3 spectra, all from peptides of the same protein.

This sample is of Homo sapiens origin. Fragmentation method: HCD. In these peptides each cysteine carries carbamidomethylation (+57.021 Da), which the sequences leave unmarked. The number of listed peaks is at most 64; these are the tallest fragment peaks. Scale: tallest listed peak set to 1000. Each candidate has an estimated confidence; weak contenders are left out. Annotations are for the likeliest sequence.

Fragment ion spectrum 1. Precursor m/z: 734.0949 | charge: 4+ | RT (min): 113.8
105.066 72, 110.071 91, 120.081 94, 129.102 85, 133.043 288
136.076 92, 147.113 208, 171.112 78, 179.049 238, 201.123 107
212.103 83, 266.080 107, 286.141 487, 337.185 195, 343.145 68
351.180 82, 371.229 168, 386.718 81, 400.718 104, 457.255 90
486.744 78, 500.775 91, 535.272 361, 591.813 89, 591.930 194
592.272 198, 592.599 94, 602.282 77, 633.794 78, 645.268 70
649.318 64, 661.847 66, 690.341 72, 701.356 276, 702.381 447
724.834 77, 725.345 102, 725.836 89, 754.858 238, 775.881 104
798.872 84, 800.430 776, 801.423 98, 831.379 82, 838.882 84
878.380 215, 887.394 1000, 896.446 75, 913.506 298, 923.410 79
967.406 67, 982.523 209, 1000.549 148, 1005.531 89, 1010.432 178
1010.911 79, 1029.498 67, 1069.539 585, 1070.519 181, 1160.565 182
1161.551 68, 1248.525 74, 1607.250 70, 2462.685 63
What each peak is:
- y(1)+, 179.049
- y(2)+, 266.080
- y(5)+, 645.268
- y(8)+, 1010.432
- y(10)+, 1248.525
- y(12)++, 724.834
- y(15)++, 838.882
- y(16)++, 887.394
- y(16)+++, 591.930
- y(17)++, 967.406
- y(18)++, 1010.911
- b(5)+, 602.282
- b(6)+, 701.356
- b(6)++, 351.180
- b(7)+, 800.430
- b(7)++, 400.718
- b(8)+, 913.506
- b(8)++, 457.255
- b(9)+, 1000.549
- b(9)++, 500.775
- b(10)+, 1160.565
- y(16)-H2O++, 878.380
- b(9)-H2O+, 982.523
- int LS, 201.123
- int PN, 212.103
- immonium H, 110.071
- immonium C(cam), 133.043
- immonium Y, 136.076
Call: TSQREVVLSCPNGGSLTHTYTHIESC [high]

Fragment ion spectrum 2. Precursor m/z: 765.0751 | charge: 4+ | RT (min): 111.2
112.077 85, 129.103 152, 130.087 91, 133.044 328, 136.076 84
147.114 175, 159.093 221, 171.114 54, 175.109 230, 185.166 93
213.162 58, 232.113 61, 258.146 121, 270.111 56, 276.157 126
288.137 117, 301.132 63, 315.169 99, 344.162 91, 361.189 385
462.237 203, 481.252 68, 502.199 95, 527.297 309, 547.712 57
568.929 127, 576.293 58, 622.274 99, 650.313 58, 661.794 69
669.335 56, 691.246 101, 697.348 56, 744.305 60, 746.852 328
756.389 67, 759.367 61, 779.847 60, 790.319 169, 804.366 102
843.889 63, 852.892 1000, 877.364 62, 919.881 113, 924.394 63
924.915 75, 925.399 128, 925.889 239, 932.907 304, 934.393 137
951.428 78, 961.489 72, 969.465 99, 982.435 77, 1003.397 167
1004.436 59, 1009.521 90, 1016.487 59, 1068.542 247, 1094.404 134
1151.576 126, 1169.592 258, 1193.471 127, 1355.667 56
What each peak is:
- y(1)+, 147.114
- y(2)+, 276.157
- y(9)+, 961.489
- y(9)++, 481.252
- y(12)++, 661.794
- y(14)++, 746.852
- y(15)++, 804.366
- y(16)++, 852.892
- y(16)+++, 568.929
- y(17)++, 932.907
- y(17)+++, 622.274
- y(18)++, 982.435
- b(2)+, 301.132
- b(5)+, 691.246
- b(6)+, 790.319
- b(7)+, 877.364
- b(9)+, 1094.404
- b(9)++, 547.712
- b(10)+, 1193.471
- y(1)-H2O+, 129.103
- y(1)-NH3+, 130.087
- y(2)-H2O+, 258.146
- y(16)-H2O++, 843.889
- y(17)-NH3++, 924.394
- int GL, 171.114
- int PDG, 270.111
- immonium C(cam), 133.044
- immonium Y, 136.076
Call: YHTECVSGCVCPDGLMDDGRGGCVVEK [high]

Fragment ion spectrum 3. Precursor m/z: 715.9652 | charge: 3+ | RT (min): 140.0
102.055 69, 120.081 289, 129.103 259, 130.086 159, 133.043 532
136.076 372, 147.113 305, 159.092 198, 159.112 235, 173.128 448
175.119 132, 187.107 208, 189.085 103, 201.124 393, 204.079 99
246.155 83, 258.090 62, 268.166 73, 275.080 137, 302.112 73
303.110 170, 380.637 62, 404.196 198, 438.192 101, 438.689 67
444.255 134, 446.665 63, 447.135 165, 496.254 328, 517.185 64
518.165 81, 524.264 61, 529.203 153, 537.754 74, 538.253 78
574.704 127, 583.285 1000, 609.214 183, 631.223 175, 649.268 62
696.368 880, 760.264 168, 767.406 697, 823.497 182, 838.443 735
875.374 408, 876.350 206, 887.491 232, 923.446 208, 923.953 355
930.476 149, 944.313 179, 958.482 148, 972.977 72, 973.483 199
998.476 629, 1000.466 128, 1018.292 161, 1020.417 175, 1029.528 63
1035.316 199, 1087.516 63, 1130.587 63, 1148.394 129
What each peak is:
- y(1)+, 175.119
- y(2)+, 246.155
- y(4)+, 496.254
- y(5)+, 583.285
- y(6)+, 696.368
- y(7)+, 767.406
- y(8)+, 838.443
- y(9)+, 998.476
- b(2)+, 275.080
- b(4)+, 517.185
- b(5)+, 631.223
- b(6)+, 760.264
- b(8)+, 1035.316
- b(9)+, 1148.394
- b(8)-NH3+, 1018.292
- int LS-CO, 173.128
- int LS, 201.124
- int CAA, 303.110
- immonium E, 102.055
- immonium C(cam), 133.043
- immonium Y, 136.076
Call: NCQNNEDCLCAALSSYAR [high]

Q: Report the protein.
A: Mucin-2 (MUC2, Q02817).